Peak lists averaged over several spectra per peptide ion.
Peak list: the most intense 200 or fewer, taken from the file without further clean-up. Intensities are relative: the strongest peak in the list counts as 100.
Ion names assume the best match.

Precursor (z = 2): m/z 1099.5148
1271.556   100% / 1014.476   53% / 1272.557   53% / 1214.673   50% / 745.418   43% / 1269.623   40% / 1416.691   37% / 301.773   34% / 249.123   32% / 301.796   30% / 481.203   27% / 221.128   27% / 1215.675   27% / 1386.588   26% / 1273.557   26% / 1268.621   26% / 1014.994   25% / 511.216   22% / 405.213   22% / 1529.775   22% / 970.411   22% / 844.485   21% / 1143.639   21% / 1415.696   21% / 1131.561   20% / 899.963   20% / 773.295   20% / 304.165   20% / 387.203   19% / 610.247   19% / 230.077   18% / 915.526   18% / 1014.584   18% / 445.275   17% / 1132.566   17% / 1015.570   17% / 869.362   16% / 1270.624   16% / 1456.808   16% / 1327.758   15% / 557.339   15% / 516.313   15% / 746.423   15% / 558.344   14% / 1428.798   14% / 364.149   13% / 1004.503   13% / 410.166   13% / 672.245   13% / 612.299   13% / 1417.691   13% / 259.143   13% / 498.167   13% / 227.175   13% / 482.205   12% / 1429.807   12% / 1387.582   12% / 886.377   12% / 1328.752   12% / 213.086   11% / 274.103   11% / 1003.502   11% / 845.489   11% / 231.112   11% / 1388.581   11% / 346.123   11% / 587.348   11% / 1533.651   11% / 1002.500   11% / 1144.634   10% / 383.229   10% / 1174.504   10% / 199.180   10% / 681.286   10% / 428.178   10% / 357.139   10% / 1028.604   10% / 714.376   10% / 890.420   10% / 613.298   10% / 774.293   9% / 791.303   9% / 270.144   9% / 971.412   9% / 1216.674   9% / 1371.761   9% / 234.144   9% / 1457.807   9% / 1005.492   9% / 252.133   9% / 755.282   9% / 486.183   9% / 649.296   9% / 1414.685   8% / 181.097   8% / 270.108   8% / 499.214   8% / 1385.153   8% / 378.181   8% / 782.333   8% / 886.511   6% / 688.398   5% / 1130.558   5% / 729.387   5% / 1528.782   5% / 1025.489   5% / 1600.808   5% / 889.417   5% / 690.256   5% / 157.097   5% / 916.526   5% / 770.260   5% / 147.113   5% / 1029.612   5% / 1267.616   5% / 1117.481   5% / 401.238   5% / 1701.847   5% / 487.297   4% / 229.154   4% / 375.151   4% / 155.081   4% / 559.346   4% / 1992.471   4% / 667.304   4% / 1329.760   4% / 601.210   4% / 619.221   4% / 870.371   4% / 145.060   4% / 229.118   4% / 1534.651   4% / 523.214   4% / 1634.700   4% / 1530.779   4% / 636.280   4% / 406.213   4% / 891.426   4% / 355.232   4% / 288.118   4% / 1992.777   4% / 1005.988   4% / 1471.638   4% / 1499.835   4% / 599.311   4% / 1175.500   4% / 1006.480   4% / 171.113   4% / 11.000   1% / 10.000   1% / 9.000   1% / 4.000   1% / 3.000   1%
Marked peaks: 145.060 (b2) | 147.113 (y1) | 270.108 (int GET-H2O) | 274.103 (b3) | 288.118 (int GET) | 346.123 (int TED) | 357.139 (b4-H2O) | 375.151 (b4) | 445.275 (y4) | 486.183 (b5-H2O) | 516.313 (y5) | 587.348 (y6) | 601.210 (b6-H2O) | 619.221 (b6) | 672.245 (b7-H2O) | 688.398 (y7) | 690.256 (b7) | 745.418 (y8) | 746.423 (y8 iso1) | 773.295 (b8-H3PO4) | 774.293 (b8-H3PO4 iso1) | 844.485 (y9) | 845.489 (y9 iso1) | 886.377 (b9-H3PO4) | 915.526 (y10) | 916.526 (y10 iso1) | 1028.604 (y11) | 1029.612 (y11 iso1) | 1143.639 (y12) | 1144.634 (y12 iso1) | 1214.673 (y13) | 1215.675 (y13 iso1) | 1216.674 (y13 iso2) | 1327.758 (y14) | 1328.752 (y14 iso1) | 1329.760 (y14 iso2)
Sequence: SGETEDAT[Phospho]IADLAVGTAAGQIK
Match probability: 0.75
Next best: SGET[Phospho]EDATIADLAVGTAAGQIK - 0.20
Protein: Enolase (eno, P0A6P9)

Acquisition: Species sampled: Escherichia coli. Fragmentation: HCD.